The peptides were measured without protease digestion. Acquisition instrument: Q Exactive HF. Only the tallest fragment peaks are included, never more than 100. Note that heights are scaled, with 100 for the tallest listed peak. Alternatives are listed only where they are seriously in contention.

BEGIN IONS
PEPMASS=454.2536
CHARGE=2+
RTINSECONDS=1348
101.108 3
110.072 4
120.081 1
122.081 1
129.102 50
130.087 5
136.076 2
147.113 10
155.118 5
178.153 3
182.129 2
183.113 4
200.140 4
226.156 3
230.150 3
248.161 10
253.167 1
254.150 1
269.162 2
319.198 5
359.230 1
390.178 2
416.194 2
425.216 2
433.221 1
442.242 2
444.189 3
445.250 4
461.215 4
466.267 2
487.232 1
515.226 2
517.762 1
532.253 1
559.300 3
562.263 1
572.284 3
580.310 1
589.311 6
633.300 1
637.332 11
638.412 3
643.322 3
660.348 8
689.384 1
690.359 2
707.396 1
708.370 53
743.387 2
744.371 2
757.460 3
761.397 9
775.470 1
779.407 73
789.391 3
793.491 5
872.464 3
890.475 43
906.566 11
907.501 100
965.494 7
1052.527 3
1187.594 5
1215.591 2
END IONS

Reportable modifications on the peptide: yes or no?
None to report.

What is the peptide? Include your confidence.
KAAGNFATK
Est. probability: 99%

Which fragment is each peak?
a(1): 101.108
immonium F: 120.081
y(1)-18: 129.102
y(1)-17: 130.087
y(1): 147.113
b(2)-18: 182.129
b(2)-17: 183.113
b(2): 200.140
y(2)-18: 230.150
y(2): 248.161
b(3)-18: 253.167
b(3)-17: 254.150
y(3): 319.198
internal AGNF: 390.178
b(5)-17: 425.216
b(5): 442.242
prec-18^2+: 445.250
y(4): 466.267
b(6)-17: 572.284
y(5): 580.310
b(6): 589.311
y(6): 637.332
b(7)-17: 643.322
b(7): 660.348
y(7)-18: 690.359
y(7): 708.370
b(8)-18: 743.387
b(8)-17: 744.371
b(8): 761.397
y(8): 779.407
prec: 907.501